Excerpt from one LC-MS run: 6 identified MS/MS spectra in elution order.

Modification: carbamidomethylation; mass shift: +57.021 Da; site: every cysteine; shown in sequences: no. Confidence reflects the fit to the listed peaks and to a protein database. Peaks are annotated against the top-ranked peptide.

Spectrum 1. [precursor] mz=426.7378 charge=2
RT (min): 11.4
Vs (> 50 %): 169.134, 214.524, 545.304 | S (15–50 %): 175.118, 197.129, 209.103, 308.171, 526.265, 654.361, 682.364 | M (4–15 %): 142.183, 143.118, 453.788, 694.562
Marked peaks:
175.118	y1 +R
545.304	y5
682.364	y6 +H
308.171	b3 +VAH
143.118	a2
Call: VAHGAIER (prob. 0.90)
Order not fixed by the main ion series: V1-A2, G4-E7

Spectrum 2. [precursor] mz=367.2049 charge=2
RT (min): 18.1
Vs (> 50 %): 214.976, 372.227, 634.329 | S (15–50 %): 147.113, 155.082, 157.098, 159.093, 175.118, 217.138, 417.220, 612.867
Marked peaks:
175.118	y1 +R
634.329	y6
157.098	b2 +VG
Call: VGATMVR (prob. 0.90)
Order not fixed by the main ion series: A3-V6

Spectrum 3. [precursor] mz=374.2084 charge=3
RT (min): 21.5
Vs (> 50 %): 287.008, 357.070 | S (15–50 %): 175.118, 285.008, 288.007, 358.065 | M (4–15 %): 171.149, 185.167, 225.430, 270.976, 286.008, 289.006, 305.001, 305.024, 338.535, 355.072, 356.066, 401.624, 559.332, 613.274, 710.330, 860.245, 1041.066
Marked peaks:
175.118	y1 +R
613.274	y5
710.330	y6 +P
185.167	a2
Call: LVVVPGEHDR (prob. 0.90)
Order not fixed by the main ion series: L1-V4, G6-D9

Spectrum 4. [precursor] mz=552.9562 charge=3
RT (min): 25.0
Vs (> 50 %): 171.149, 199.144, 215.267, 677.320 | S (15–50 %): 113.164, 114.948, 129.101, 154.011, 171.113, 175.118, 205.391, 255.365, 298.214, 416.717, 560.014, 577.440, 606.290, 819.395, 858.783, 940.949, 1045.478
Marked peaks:
175.118	y1 +R
606.290	y5
677.320	y6 +A
819.395	y8 +AA
1045.478	y10 +PE
199.144	b2 +VV
298.214	b3 +V
171.149	a2
Call: VVVVGGTPEAAASTNER (prob. 0.90)
Order not fixed by the main ion series: V4-T7, P8-E9, S13-E16

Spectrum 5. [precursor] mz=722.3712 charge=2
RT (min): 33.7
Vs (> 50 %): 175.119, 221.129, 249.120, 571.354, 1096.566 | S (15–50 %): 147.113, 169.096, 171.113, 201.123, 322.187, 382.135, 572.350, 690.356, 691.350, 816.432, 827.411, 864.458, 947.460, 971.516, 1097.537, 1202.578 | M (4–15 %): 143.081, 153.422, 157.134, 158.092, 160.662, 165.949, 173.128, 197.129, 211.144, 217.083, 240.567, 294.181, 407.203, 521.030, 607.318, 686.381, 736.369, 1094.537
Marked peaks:
175.119	y1 +R
690.356	y6
827.411	y7 +H
1096.566	y10 +PAT
249.120	b2 +TF
158.092	y1-NH3
736.369	b7-H2O
221.129	a2
407.203	PATH internal
Call: TFVPATHPAFAER (prob. 0.90)
Order not fixed by the main ion series: T1-F2, P4-T6, P8-E12

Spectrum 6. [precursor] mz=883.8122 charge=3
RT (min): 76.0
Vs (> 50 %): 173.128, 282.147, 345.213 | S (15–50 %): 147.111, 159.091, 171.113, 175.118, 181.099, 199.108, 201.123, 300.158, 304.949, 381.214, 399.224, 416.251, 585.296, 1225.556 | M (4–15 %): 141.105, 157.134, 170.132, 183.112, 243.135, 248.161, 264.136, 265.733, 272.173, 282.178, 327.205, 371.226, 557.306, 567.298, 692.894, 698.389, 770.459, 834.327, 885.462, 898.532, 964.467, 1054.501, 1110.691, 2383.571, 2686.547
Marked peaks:
147.111	y1 +K
248.161	y2 +T
345.213	y3 +P
416.251	y4 +A
898.532	y8
1110.691	y10 +LV
201.123	b2 +TV
399.224	b4 +PT
327.205	y3-H2O
183.112	b2-H2O
381.214	b4-H2O
173.128	a2
371.226	a4
171.113	PT-CO internal
181.099	PT-H2O internal
199.108	PT internal
698.389	PTTVWI internal
159.091	immonium W
Call: TVPTTVWIASDGSSHLVQIQIAPTK (prob. 0.90)
Order not fixed by the main ion series: T1-V2, P3-T4, T5-H15, L16-V17, Q18-I21

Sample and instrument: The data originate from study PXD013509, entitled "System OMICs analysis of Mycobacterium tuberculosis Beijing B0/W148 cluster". Sample organism: Mycobacterium tuberculosis. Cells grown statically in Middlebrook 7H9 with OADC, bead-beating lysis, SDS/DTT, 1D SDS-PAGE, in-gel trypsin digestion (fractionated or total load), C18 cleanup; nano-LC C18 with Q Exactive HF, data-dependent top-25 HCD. Recorded for this sample: material: cells; medium: Middlebrook 7H9 with OADC; extract: whole-cell lysate, in-gel trypsin digest. The digest was prepared with trypsin.